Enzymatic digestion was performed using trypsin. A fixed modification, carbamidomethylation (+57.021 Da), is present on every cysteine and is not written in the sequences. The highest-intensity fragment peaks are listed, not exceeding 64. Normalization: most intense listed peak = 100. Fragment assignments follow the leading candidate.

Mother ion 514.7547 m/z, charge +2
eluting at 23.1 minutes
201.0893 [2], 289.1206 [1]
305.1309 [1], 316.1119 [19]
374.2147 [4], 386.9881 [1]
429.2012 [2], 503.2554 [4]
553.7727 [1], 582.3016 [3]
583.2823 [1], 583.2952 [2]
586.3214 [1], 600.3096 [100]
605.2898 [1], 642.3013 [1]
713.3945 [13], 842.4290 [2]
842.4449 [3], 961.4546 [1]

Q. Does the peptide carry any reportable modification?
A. No reportable modification.

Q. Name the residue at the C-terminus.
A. It is arginine (R).

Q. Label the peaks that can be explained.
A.
- 600.3096: y6
- 316.1119: b3
- 713.3945: y7
- 503.2554: y5
- 374.2147: y4
- 582.3016: y6-H2O
- 429.2012: b4
- 842.4290: y8
- 583.2823: y6-NH3

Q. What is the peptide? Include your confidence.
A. DAEIPEGAAR
Conf.: 99%

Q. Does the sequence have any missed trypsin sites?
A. It has none.

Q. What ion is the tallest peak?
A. Ion: y6. m/z: 600.3096. Corresponds to the last 6 residues (PEGAAR), charge 1+.

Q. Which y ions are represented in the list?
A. y4, y5, y6, y7 and y8.

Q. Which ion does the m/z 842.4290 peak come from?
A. Peak at m/z 842.4290, assigned y8: the last 8 residues (EIPEGAAR), charge 1+.